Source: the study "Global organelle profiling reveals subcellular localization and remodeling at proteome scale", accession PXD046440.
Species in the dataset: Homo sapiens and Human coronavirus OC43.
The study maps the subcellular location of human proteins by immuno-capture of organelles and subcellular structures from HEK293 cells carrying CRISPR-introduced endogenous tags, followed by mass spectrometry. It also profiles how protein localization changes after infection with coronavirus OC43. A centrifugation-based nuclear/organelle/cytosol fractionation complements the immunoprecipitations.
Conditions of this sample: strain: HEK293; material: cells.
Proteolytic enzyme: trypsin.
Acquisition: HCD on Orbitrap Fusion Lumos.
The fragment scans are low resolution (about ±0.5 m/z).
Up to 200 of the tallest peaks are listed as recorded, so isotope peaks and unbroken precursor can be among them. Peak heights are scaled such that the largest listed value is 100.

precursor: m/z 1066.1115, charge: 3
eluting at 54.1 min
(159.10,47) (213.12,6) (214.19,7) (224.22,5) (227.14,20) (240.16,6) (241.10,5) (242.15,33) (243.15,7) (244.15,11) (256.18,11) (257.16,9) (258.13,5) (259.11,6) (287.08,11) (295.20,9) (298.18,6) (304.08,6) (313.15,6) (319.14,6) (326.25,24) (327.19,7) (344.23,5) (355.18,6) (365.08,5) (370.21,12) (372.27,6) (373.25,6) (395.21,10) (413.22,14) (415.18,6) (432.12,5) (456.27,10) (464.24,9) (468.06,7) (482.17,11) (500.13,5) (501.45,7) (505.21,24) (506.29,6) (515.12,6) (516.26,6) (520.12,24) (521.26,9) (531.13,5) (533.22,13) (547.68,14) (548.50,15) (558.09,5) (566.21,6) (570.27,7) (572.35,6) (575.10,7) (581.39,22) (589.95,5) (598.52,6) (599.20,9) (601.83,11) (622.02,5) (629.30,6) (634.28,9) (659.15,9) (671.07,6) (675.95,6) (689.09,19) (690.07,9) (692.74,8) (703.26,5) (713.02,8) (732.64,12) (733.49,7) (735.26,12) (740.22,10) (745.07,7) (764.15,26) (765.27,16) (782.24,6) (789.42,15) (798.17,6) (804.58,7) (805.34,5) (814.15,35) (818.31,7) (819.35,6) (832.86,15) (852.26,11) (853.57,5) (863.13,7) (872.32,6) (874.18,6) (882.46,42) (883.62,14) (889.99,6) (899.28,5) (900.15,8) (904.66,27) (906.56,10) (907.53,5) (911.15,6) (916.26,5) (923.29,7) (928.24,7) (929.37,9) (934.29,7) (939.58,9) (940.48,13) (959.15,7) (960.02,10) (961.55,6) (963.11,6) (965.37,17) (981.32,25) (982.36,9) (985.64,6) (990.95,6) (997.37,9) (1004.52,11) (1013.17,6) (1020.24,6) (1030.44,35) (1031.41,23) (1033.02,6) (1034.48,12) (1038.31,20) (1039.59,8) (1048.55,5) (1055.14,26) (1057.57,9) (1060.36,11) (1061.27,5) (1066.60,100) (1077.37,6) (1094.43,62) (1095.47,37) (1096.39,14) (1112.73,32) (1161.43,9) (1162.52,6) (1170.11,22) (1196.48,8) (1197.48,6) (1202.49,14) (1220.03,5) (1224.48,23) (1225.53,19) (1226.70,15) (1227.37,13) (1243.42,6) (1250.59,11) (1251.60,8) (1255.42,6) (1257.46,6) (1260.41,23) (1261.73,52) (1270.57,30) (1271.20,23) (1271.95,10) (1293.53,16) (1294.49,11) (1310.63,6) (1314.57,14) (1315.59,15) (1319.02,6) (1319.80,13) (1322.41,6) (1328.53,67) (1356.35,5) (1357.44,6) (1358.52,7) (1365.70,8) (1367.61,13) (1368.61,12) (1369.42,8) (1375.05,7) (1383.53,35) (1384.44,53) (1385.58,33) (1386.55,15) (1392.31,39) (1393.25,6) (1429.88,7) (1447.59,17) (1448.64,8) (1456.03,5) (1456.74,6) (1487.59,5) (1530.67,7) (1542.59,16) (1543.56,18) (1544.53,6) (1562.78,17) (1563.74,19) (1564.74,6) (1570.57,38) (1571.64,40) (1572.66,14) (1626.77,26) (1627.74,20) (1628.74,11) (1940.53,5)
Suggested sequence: [+57.0215]-TRDGSDYEGWC[+57.0215]WPGSAGYPDFTNPTM[+15.9949]R (possible); alternatively TRD[+57.0215]GSDYEGWC[+57.0215]WPGSAGYPDFTNPTM[+15.9949]R (unlikely)
The site of the modification is ambiguous.
Assignments (top candidate): {"159.10": "immonium W", "244.15": "b4(2+)", "304.08": "y2-18", "520.12": "y4", "521.26": "y4 iso1", "634.28": "y5", "692.74": "b11(2+)", "735.26": "y6", "814.15": "y15(2+)", "852.26": "b7", "882.46": "y7", "883.62": "y7 iso1", "906.56": "b15(2+)", "981.32": "b8", "982.36": "b8 iso1", "997.37": "y8", "1038.31": "b9", "1094.43": "y9", "1095.47": "y9 iso1", "1196.48": "a10", "1224.48": "b10", "1225.53": "b10 iso1", "1257.46": "y10", "1314.57": "y11", "1367.61": "y12-18", "1368.61": "y12-18 iso1", "1384.44": "b11 or y24(2+)", "1385.58": "y12", "1386.55": "y12 iso1", "1542.59": "a12", "1570.57": "b12", "1571.64": "b12 iso1", "1626.77": "y15", "1627.74": "y15 iso1"}